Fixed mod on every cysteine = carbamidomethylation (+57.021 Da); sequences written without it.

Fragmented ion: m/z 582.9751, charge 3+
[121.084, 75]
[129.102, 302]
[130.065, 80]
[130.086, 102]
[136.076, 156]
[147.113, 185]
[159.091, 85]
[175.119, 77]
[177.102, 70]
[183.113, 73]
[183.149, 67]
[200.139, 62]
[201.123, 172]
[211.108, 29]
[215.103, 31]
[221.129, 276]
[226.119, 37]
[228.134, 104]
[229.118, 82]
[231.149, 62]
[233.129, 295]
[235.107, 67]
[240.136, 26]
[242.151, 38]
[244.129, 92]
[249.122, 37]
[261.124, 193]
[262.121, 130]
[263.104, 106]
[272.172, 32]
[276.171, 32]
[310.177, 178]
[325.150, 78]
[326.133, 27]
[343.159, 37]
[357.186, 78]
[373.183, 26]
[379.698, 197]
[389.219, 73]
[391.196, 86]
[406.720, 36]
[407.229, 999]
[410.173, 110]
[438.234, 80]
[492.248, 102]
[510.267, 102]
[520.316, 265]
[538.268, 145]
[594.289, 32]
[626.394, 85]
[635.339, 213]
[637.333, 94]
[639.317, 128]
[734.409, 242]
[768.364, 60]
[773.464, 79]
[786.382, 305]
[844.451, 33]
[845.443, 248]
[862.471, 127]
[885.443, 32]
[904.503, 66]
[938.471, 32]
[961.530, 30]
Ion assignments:
y1-H2O	129.102
y1-NH3	130.086
Imm-Y	136.076
y1	147.113
internal VQ-CO	200.139
internal DL-CO	201.123
internal VD	215.103
a2	221.129
internal VQ	228.134
internal DL	229.118
internal PY-CO	233.129
internal DF-CO	235.107
internal KD	244.129
b2	249.122
internal PY	261.124
internal DF	263.104
internal FK	276.171
y2	310.177
internal QVD	343.159
y3-H2O	389.219
internal FKD	391.196
y3	407.229
internal DFF	410.173
b4	492.248
y4	520.316
internal FKDF	538.268
y5	635.339
b5	639.317
y6	734.409
b6-H2O	768.364
b6	786.382
y7-H2O	844.451
y7-NH3	845.443
y7	862.471
b7	885.443
y8	961.530
Possible peptides: {"TFKDFFVQVDLPYK": "firm"}
Elemental formula: C86H123N17O22
Explained intensity: 75%
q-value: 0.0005
Organism: Dreissena polymorpha
Stretches of unproven order: T1-F2, K3-D4

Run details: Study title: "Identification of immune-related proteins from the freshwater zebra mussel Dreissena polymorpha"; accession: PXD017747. The sample material stems from Dreissena polymorpha. Proteins were proteolysed with trypsin. Instrument used: Q Exactive HF.